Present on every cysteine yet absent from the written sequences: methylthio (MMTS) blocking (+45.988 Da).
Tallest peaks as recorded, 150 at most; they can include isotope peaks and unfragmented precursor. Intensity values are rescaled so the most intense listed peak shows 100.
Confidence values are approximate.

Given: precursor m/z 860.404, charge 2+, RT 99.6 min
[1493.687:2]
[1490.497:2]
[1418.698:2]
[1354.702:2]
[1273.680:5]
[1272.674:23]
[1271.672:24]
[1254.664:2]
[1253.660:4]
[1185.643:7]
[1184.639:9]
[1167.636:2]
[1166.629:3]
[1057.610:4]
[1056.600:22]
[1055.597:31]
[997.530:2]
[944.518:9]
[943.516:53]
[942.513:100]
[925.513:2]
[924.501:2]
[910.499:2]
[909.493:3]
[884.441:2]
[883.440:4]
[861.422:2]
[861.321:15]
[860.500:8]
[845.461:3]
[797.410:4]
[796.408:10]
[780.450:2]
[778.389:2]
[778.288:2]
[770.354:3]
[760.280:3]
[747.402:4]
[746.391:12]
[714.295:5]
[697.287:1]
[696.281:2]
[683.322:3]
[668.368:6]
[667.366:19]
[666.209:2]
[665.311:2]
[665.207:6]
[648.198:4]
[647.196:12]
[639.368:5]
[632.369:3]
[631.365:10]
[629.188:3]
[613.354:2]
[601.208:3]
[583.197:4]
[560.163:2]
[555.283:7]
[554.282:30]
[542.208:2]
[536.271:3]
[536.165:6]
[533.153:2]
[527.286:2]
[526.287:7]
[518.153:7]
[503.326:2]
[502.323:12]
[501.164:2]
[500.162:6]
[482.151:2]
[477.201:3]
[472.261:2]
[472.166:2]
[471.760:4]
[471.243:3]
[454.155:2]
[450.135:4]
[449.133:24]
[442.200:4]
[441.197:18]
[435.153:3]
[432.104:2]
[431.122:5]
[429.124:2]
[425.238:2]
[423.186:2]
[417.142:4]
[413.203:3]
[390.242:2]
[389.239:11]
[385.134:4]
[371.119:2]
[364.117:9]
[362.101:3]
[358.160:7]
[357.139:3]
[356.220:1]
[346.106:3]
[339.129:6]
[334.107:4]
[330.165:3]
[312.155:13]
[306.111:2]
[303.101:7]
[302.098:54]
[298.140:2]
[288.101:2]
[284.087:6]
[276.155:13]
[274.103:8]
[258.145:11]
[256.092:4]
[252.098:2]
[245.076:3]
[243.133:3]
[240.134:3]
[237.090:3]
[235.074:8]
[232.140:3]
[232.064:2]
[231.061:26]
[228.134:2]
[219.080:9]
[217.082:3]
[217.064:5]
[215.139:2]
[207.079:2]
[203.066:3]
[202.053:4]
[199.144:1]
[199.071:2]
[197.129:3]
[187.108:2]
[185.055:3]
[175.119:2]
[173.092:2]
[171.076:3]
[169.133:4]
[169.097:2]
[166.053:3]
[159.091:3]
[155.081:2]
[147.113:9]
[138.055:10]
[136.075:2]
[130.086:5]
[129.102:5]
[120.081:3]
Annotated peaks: 147.113: y1 +K | 276.155: y2 +E | 389.239: y3 +I | 502.323: y4 +L | 631.365: y5 +E | 746.391: y6 +D | 845.461: y7 +V | 942.513: y8 +P | 471.760: y8(2+) | 1055.597: y9 +L | 1184.639: y10 +E | 1271.672: y11 +S | 1418.698: y12 +M[Oxidation] | 231.061: b2 +DD | 302.098: b3 +A | 449.133: b4 +M[Oxidation] | 536.165: b5 +S | 665.207: b6 +E | 778.288: b7 +L | 129.102: y1-H2O | 130.086: y1-NH3 | 258.145: y2-H2O | 613.354: y5-H2O | 924.501: y8-H2O | 1166.629: y10-H2O | 1253.660: y11-H2O | 1354.702: y12-CH4SO | 284.087: b3-H2O | 385.134: b4-CH4SO | 431.122: b4-H2O | 472.166: b5-CH4SO | 518.153: b5-H2O | 601.208: b6-CH4SO | 647.196: b6-H2O | 714.295: b7-CH4SO | 760.280: b7-H2O | 203.066: a2 | 274.103: a3 | 169.133: int PV-CO | 197.129: int PV | 199.071: int SE-H2O | 207.079: int M[Oxidation]S-CO | 215.139: int EL-CO | 217.064: int M[Oxidation]S-H2O | 217.082: int SE | 219.080: int AM[Oxidation] | 235.074: int M[Oxidation]S | 243.133: int EL | 245.076: int DE | 288.101: int AM[Oxidation]S-H2O | 306.111: int AM[Oxidation]S | 312.155: int PVD | 330.165: int SEL | 334.107: int DAM[Oxidation] | 346.106: int M[Oxidation]SE-H2O | 356.220: int ELI | 358.160: int DEL | 364.117: int M[Oxidation]SE | 425.238: int LPVD | 435.153: int AM[Oxidation]SE | 441.197: int PVDE | 471.243: int DELI | 477.201: int M[Oxidation]SEL | 554.282: int PVDEL | 667.366: int PVDELI | 232.064: b2+i | 303.101: b3+i | 390.242: y3+i | 442.200: int PVDE+i | 450.135: b4+i | 472.261: y8(2+)+i | 503.326: y4+i | 555.283: int PVDEL+i | 632.369: y5+i | 648.198: b6-H2O+i | 666.209: b6+i | 668.368: int PVDELI+i | 943.516: y8+i | 944.518: y8+2i | 1056.600: y9+i | 1057.610: y9+2i | 1167.636: y10-H2O+i | 1185.643: y10+i | 1254.664: y11-H2O+i | 1272.674: y11+i | 1273.680: y11+2i
Plausible peptides:
- DDAM[Oxidation]SELPVDELIEK, 0.99
Monoisotopic mass: 1718.7920 Da; Share of listed intensity explained: 80%; Bond coverage: 13 of 14; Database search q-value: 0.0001; Precursor neutral mass: 1718.793 Da; Order not shown by the fragments: none

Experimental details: Source species: Marchantia polymorpha. enzyme=trypsin. Spectra from Orbitrap Exploris 480, fragmentation method HCD.